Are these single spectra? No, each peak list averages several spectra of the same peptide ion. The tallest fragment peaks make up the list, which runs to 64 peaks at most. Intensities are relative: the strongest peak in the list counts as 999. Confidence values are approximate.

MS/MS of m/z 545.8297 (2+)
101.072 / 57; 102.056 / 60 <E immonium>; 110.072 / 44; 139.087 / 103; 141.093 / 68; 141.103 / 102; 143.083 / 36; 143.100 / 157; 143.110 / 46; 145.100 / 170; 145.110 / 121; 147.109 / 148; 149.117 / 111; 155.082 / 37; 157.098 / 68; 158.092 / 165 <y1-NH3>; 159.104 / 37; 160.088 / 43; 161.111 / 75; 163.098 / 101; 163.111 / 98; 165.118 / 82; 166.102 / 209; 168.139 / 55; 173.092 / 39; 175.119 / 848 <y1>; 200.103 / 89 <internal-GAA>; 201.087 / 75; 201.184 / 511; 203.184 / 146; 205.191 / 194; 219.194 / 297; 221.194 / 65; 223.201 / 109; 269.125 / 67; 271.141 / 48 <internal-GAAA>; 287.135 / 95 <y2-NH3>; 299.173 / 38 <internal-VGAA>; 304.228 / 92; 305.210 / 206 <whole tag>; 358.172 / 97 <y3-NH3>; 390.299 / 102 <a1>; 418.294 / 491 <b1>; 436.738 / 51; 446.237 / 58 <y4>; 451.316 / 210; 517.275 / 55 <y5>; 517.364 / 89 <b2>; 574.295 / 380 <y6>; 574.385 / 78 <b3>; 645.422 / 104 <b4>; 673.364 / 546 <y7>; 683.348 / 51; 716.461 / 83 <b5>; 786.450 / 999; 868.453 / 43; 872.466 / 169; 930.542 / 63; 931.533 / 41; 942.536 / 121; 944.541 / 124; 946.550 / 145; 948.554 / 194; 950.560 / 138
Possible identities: {"(+304.21)-LVGAAAER": 0.99}
Modifications: an iTRAQ 8-plex tag on the N-terminus | Elemental formula: C40[13C]7H83N14[15N]O14 | Bond coverage: 6 of 7 | Source protein: PEP-dependent dihydroxyacetone kinase, dihydroxyacetone-binding subunit DhaK (dhaK, P76015) | Protein's organism: Escherichia coli | Order not shown by the fragments: A6-E7

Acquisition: The material is from Escherichia coli. Peptides were fragmented with HCD.